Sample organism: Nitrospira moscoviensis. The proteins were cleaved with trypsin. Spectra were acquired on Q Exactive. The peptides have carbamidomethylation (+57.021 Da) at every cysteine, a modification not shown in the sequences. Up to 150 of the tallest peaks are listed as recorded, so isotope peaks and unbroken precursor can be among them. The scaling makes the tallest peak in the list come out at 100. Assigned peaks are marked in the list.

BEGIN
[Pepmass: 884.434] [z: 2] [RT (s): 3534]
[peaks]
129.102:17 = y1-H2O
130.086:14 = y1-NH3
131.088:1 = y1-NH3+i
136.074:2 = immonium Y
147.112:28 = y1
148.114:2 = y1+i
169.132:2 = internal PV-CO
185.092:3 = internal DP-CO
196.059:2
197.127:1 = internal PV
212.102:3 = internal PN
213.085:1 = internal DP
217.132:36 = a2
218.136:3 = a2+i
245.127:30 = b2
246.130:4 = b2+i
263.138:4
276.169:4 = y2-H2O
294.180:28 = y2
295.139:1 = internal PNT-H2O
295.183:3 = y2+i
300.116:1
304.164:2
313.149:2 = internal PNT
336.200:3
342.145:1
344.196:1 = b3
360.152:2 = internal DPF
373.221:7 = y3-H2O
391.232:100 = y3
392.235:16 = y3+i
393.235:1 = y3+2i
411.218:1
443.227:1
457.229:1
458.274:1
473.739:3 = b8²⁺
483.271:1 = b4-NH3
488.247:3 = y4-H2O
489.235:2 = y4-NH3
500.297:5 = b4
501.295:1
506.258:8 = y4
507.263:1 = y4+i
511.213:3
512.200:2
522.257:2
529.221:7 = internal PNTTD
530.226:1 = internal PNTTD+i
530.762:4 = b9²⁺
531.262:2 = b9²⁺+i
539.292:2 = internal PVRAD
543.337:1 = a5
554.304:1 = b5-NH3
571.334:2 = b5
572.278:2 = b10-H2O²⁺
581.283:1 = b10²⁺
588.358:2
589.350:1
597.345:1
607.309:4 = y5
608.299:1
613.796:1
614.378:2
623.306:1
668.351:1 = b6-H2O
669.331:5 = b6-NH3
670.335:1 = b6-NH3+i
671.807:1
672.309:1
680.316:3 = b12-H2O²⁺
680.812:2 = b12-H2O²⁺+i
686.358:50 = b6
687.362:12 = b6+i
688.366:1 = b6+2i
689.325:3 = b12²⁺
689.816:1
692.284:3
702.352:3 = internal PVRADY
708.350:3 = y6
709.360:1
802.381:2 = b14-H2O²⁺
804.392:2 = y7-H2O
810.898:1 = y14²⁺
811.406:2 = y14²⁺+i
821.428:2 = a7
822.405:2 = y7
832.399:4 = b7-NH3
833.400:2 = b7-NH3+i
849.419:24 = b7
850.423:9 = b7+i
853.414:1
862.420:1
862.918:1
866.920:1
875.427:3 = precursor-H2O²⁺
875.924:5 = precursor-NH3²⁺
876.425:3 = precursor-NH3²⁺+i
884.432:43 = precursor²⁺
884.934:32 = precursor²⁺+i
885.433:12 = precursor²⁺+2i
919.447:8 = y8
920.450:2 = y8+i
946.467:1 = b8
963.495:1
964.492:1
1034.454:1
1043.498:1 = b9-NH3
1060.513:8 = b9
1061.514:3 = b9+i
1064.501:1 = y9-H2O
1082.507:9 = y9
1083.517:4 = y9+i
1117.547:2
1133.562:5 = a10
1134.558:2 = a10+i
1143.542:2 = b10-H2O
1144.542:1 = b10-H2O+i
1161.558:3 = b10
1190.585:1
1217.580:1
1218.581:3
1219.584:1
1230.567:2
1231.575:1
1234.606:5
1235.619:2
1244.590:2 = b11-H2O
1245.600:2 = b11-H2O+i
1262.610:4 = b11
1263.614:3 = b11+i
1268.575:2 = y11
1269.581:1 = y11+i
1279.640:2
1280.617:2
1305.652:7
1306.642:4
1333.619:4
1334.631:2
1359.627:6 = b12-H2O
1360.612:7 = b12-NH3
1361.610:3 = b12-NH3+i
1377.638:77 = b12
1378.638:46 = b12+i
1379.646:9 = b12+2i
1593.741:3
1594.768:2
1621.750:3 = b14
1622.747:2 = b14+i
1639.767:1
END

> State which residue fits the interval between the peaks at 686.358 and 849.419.
The distance between the peaks is 163.061, which fits the residue mass of tyrosine (Y), 163.063.

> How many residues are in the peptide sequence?
Its length is 15 residues.

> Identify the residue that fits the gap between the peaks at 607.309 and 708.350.
Gap of 101.041 observed, consistent with residue mass 101.048 for threonine (T).

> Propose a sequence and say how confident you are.
FPVRADYPNTTDPFK [secure, 99%]

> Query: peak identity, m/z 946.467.
m/z 946.467 is labelled b8, which refers to the first 8 residues (FPVRADYP), charge 1+.

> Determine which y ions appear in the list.
y1, y2, y3, y4, y5, y6, y7, y8, y9, y11 and y14.

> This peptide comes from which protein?
Cyanate hydratase (cynS, A0A0K2GAS4), residues 70 to 84.

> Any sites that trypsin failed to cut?
Missed after R4; count 1.